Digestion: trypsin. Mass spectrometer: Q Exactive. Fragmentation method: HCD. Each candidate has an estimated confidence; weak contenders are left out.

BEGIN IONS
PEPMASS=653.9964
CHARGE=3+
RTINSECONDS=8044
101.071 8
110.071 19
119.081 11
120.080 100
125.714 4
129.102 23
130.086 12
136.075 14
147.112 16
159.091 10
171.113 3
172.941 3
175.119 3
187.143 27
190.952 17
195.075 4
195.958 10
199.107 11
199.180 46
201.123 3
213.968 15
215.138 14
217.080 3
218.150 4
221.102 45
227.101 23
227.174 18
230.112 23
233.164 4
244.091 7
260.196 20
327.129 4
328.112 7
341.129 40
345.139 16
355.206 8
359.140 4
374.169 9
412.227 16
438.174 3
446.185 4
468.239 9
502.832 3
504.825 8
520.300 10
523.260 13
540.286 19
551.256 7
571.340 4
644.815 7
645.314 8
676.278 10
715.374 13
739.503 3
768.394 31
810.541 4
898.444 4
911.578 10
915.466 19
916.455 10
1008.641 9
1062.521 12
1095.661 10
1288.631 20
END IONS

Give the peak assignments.
147.112: y1 | 218.150: y2 | 355.206: y3 | 412.227: y4 | 540.286: y5 | 768.394: y7 | 915.466: y8 | 1062.521: y9 | 1288.631: y11 | 644.815: y11(2+) | 227.174: b2 | 898.444: b8 | 129.102: y1-18 | 130.086: y1-17 | 201.123: y2-17 | 523.260: y5-17 | 199.180: a2 | 171.113: internal-TP-28 | 187.143: internal-LT-28 | 199.107: internal-TP | 215.138: internal-LT | 217.080: internal-DT | 227.101: internal-PE | 230.112: internal-TQ | 244.091: internal-QD | 327.129: internal-TQD-18 | 345.139: internal-TQD | 374.169: internal-PEF | 438.174: internal-DQGH | 446.185: internal-TQDT | 101.071: immonium Q | 110.071: immonium H | 120.080: immonium F | 645.314: y11(2+) M+1

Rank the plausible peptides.
ILTQDTPEFFIDQGHAK
ID confidence: very strong, 99%
Other contenders: none in contention

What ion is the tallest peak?
The identity of the m/z 120.080 peak is immonium F: the immonium ion of phenylalanine.